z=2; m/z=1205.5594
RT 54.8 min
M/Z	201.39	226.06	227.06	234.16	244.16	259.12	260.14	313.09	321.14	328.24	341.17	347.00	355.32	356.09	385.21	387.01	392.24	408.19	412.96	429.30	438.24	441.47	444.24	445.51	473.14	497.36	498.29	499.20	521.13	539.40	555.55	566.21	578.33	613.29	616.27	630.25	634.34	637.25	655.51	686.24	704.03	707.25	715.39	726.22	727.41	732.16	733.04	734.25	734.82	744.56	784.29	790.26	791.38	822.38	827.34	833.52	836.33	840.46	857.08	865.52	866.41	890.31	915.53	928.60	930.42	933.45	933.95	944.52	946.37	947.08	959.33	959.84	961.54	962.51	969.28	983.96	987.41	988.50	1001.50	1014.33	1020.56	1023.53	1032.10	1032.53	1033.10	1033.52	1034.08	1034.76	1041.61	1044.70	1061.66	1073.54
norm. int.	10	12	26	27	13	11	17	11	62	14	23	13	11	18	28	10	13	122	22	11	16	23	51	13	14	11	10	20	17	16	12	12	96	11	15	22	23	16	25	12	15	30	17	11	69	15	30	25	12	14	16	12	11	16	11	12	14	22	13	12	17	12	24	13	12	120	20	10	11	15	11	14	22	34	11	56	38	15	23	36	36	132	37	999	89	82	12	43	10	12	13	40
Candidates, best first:
1. SMKPPGGESSDLFGSPEEGISSSK [firm]
PTMs: none
Matched intensity: 54%
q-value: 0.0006
From protein: Jupiter microtubule associated homolog 2 (Jpt2, Q6PGH2)
Location: 16-39
Species: Mus musculus
Neutral mass: 2409.104 Da
Marked peaks:
234.16 → y2
321.14 → y3
408.19 → y4
578.33 → y6
707.25 → y7
933.45 → y9
1020.56 → y10
983.96 → y20++
1032.53 → y21++
444.24 → b4
1073.54 → b11
915.53 → y9-H2O
1023.53 → y21-H2O++

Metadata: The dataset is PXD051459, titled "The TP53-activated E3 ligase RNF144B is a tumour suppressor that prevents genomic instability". Sampled organism(s): Mus musculus. Sample details: material: oncogene-expressing (E1A, HRas G12V) mouse embryonic fibroblasts; genotype: control shRNA (Renilla); medium: DMEM with 10% FBS. Proteins were proteolysed with trypsin. Instrument and fragmentation method: Orbitrap Eclipse, HCD. Expect fragment mass errors of up to 0.5 m/z.